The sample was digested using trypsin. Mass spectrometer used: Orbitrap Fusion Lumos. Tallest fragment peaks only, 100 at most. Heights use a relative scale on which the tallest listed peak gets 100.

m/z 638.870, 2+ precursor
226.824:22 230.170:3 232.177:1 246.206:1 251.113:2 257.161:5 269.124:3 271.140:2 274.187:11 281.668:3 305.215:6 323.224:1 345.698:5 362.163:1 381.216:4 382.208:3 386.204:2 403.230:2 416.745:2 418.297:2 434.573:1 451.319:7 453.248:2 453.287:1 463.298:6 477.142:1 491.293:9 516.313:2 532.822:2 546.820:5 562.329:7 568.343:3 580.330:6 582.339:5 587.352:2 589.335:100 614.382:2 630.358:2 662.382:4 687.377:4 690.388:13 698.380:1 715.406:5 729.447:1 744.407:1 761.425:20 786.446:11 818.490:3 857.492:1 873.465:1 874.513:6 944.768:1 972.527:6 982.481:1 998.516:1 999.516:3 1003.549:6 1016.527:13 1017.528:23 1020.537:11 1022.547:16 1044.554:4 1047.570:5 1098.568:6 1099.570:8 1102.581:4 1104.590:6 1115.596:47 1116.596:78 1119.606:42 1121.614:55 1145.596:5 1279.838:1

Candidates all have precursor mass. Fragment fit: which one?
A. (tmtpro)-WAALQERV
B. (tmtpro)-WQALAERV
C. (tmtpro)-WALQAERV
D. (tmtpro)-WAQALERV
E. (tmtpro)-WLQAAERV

D, peptide (tmtpro)-WAQALERV.

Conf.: near certain, 99%
Interpreted peaks: {"274.187": "y2", "403.230": "y3", "516.313": "y4", "587.352": "y5", "715.406": "y6", "786.446": "y7", "491.293": "b1", "562.329": "b2", "690.388": "b3", "761.425": "b4", "874.513": "b5", "1003.549": "b6", "580.330": "b7²⁺", "257.161": "y2-NH3", "386.204": "y3-NH3", "698.380": "y6-NH3", "463.298": "a1", "630.358": "parent-NH3²⁺", "305.215": "cleaved tag"}